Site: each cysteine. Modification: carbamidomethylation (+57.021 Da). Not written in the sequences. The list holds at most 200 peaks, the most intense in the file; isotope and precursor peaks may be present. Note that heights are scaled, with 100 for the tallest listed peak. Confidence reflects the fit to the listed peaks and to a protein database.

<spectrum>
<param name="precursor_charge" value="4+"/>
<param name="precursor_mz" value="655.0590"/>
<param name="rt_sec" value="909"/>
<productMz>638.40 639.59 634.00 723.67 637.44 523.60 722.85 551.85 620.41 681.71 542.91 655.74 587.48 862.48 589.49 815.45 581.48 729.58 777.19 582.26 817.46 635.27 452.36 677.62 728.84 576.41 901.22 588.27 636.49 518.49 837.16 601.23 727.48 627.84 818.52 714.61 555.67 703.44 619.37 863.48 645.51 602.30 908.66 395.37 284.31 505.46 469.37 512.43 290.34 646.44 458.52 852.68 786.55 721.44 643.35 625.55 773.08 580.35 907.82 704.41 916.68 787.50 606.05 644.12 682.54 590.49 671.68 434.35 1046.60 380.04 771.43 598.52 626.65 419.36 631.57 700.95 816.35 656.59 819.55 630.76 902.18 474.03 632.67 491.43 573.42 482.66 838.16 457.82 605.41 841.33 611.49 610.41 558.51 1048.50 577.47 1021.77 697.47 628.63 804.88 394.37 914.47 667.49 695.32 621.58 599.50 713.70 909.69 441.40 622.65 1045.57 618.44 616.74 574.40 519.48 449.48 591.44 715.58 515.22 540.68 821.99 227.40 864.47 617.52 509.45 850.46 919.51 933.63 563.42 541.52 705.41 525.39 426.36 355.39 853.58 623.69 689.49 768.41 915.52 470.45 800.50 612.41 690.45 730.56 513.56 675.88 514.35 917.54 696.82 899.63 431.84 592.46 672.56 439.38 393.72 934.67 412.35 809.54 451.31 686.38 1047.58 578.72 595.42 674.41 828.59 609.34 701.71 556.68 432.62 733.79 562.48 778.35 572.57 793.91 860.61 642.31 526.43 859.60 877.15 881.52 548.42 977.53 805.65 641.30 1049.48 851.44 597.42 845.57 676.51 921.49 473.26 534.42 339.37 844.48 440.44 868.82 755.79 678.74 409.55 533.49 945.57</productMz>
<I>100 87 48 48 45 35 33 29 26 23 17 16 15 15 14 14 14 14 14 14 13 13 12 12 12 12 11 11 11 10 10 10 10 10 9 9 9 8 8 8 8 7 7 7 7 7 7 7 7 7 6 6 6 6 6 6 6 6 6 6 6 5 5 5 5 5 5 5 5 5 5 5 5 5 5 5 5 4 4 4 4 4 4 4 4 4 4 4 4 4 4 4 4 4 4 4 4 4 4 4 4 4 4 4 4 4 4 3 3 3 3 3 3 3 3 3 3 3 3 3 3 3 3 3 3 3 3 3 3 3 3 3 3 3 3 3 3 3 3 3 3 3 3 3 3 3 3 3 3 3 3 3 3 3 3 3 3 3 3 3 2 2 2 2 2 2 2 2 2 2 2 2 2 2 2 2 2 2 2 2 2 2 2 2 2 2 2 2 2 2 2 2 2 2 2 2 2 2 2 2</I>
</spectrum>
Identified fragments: 518.49 [y4+] | 589.49 [y5+] | 817.46 [y7+] | 945.57 [y8+] | 581.48 [y10++] | 722.85 [y13++] | 681.71 [y18+++] | 576.41 [b5+] | 914.47 [b8+] | 523.60 [b9++] | 587.48 [b10++] | 728.84 [b13++] | 837.16 [b15++] | 901.22 [b16++] | 601.23 [b16+++] | 519.48 [y4+ iso1] | 577.47 [b5+ iso1] | 590.49 [y5+ iso1]
Leading candidate: PGM(ox)HHPIQMKPADSEKNNAVEDR 95%
Mods: oxidation on M3; Calculated mass: 2616.2173 Da; Share of listed intensity explained: 16%; Bonds covered: 9 of 22; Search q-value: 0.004; Organism: Homo sapiens; Observed mass: 2616.207 Da

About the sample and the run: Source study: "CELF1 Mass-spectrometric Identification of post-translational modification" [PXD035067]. The specimen is from Homo sapiens. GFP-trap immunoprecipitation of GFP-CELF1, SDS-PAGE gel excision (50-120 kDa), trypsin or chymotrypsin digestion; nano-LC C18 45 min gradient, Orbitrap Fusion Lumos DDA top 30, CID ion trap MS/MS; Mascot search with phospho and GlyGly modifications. The sample: strain: MCF-10A; material: cells, GFP-CELF1 immunoprecipitate gel band; genotype: overexpression of GFP-tagged wild-type CELF1; extract: trypsin digest. The proteins had been digested by trypsin. Fragmentation by CID; spectra measured on Orbitrap Fusion Lumos. Fragment m/z values are accurate only to about 0.5.